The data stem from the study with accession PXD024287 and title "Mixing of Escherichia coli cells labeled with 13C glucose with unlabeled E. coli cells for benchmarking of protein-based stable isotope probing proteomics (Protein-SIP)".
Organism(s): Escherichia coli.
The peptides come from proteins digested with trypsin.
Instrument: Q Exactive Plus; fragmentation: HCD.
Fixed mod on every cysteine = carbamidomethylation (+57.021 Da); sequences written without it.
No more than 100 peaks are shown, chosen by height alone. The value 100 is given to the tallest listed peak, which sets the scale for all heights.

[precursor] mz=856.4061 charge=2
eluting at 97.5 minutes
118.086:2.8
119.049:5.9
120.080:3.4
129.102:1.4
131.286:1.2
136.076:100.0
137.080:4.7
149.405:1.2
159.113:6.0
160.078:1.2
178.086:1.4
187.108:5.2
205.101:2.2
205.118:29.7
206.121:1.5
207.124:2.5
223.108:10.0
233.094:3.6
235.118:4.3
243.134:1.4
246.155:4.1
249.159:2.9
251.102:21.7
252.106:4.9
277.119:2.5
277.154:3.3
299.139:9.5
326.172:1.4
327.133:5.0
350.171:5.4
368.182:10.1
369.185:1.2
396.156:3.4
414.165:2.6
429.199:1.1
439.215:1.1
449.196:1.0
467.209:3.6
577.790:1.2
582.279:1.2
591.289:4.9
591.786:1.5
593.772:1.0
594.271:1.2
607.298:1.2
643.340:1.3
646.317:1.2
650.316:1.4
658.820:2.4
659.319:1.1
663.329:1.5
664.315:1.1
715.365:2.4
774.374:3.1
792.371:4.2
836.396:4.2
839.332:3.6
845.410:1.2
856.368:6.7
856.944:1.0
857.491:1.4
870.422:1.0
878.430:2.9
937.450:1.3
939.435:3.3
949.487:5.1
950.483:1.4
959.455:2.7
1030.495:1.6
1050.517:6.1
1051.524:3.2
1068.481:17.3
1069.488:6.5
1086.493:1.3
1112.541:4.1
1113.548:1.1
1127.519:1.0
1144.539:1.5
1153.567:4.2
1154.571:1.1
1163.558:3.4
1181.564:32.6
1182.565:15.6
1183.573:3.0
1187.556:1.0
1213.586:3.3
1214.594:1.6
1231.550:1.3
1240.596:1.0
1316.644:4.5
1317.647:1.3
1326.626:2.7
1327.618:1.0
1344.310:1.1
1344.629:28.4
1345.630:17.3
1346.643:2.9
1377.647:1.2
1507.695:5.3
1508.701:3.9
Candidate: MTPHPVEFELYYSV
Confidence: 0.99
Error: +0.8 ppm; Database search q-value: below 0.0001; Protein's organism: Escherichia coli; Observed mass: 1710.798 Da; Order not fixed by the main ion series: M1-T2, P3-H4, P5-V6
Annotated peaks:
ion	m/z
y1	118.086
Imm-F	120.080
Imm-Y	136.076
Imm-Y+i	137.080
y2-18	187.108
a2	205.101
y2	205.118
y2+i	206.121
int. PH-28	207.124
int. YS-28	223.108
b2	233.094
int. PH	235.118
int. EL	243.134
int. LY-28	249.159
int. YS	251.102
int. YS+i	252.106
int. EF	277.119
int. LY	277.154
int. YY-28	299.139
int. PVE	326.172
int. YY	327.133
y3-18	350.171
y3	368.182
y3+i	369.185
int. YYS-18	396.156
int. YYS	414.165
a4	439.215
b4-18	449.196
b4	467.209
b10-18^2	582.279
b10^2	591.289
b10^2+i	591.786
b6	663.329
int. PVEFEL	715.365
b7	792.371
b8	939.435
b9	1068.481
b9+i	1069.488
a10	1153.567
a10+i	1154.571
b10-18	1163.558
b10	1181.564
b10+i	1182.565
b10+2i	1183.573
b11-18	1326.626
b11-18+i	1327.618
b11	1344.629
b11+i	1345.630
b11+2i	1346.643
b12	1507.695
b12+i	1508.701